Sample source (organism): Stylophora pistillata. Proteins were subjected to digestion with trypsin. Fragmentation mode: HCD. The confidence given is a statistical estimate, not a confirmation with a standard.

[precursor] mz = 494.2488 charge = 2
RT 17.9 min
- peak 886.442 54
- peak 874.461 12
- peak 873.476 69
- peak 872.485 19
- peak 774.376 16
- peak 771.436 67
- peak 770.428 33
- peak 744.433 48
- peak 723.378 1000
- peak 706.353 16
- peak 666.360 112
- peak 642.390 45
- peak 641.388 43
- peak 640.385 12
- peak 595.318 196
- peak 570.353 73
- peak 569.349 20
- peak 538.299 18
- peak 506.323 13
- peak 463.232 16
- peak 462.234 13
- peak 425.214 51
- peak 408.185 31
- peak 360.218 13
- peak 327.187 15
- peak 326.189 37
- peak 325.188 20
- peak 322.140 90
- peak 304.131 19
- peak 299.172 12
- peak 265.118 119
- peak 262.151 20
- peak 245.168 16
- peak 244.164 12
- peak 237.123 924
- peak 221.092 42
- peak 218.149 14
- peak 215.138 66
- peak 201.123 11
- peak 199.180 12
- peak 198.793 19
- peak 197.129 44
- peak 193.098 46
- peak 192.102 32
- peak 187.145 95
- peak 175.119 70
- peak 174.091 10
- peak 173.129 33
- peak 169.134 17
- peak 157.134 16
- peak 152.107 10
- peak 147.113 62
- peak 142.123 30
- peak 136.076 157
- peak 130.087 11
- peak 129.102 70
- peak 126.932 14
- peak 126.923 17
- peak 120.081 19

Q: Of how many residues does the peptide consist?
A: A total of 9 residues.

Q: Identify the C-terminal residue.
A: R = arginine.

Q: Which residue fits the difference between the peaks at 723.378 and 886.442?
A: gap=163.064; residue=tyrosine (Y); residue mass=163.063

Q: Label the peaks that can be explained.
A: 136.076 [immonium Y], 175.119 [y1], 193.098 [int(YG-CO)], 221.092 [int(YG)], 237.123 [a2], 262.151 [y2], 265.118 [b2], 299.172 [int(GAGL)], 304.131 [b3-H2O], 322.140 [b3], 408.185 [y3-NH3], 425.214 [y3], 538.299 [y4], 595.318 [y5], 666.360 [y6], 706.353 [y7-NH3], 723.378 [y7], 886.442 [y8]

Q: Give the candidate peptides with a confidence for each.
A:
1. TYGAGLYSR [near certain]